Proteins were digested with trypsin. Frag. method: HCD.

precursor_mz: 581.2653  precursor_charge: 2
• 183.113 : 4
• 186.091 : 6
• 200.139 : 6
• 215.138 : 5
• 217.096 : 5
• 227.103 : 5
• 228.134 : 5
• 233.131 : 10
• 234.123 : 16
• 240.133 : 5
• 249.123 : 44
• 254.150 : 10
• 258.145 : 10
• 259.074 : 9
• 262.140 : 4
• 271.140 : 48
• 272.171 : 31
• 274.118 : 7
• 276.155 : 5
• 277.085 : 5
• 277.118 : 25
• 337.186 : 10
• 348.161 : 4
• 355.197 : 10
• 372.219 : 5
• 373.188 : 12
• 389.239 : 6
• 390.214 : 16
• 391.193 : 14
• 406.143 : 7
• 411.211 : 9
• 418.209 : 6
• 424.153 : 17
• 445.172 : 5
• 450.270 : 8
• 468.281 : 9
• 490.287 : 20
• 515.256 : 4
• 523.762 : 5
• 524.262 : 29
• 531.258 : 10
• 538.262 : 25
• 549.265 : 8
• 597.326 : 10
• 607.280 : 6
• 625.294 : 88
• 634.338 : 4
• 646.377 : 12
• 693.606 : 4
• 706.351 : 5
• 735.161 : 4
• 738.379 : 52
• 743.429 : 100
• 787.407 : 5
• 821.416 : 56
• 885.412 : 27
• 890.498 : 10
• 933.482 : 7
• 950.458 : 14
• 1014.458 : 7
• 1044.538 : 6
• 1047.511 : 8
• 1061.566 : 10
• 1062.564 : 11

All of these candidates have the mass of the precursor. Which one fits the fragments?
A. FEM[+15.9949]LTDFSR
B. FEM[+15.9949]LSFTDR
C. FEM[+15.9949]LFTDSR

B = FEM[+15.9949]LSFTDR.

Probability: 0.99
What each peak is: 391.193 -> y3+ +TDR | 538.262 -> y4+ +F | 625.294 -> y5+ +S | 738.379 -> y6+ +L | 885.412 -> y7+ +M[+15.9949] | 1014.458 -> y8+ +E | 277.118 -> b2+ +FE | 424.153 -> b3+ +M[+15.9949] | 607.280 -> y5-H2O+ | 821.416 -> y7-CH4SO+ | 950.458 -> y8-CH4SO+ | 406.143 -> b3-H2O+ | 249.123 -> a2+ | 549.265 -> prec-CH4SO++ | 348.161 -> int M[+15.9949]LS
Likely also present: VGNFPGVTIEK [z=2] - 271.140 -> b3+ | 276.155 -> y2+ | 389.239 -> y3+ | 418.209 -> b4+ | 490.287 -> y4+ | 646.377 -> y6+ | 743.429 -> y7+ | 890.498 -> y8+ | 1061.566 -> y10+